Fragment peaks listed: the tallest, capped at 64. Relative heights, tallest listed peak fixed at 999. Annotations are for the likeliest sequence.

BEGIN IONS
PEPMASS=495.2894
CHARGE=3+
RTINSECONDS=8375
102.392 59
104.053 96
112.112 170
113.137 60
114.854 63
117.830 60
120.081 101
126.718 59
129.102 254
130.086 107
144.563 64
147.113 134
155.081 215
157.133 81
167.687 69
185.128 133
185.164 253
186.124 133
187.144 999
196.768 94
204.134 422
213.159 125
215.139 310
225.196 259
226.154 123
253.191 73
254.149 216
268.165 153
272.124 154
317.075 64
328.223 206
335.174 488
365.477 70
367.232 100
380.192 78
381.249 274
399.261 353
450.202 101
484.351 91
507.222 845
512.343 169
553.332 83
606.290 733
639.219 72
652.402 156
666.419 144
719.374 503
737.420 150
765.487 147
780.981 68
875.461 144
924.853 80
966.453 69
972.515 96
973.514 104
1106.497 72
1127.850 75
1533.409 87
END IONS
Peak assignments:
- immonium M, 104.053
- y1-H2O, 129.102
- y1-NH3, 130.086
- y1, 147.113
- internal PG, 155.081
- internal LA-CO, 157.133
- internal LA, 185.128
- internal VL-CO, 185.164
- y2-H2O, 186.124
- a2, 187.144
- y2, 204.134
- internal VL, 213.159
- b2, 215.139
- internal PGV, 254.149
- internal LPG, 268.165
- internal VGD, 272.124
- b3, 328.223
- y3, 335.174
- internal LPGV, 367.232
- b4-H2O, 381.249
- b4, 399.261
- y4, 450.202
- a5, 484.351
- y5, 507.222
- b5, 512.343
- y6, 606.290
- b7, 666.419
- y7, 719.374
- b8, 765.487
- y9, 875.461
- y10, 972.515
- y10+i, 973.514
Peptide candidates:
#1 TLLALPGVLVGDMGK (99%)
Modifications: none
Bond coverage: 13 of 14
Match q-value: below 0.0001
Order taken from the database: T1-L2

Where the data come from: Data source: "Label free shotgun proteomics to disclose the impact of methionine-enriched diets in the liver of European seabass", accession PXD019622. The sample was sourced from Dicentrarchus labrax. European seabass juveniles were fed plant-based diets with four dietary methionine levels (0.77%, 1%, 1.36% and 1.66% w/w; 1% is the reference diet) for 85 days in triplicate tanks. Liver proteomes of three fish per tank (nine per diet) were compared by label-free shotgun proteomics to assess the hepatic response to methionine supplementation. The sample: material: liver; time: 85 days of feeding. Protein digestion was performed with trypsin. Measured on Q Exactive.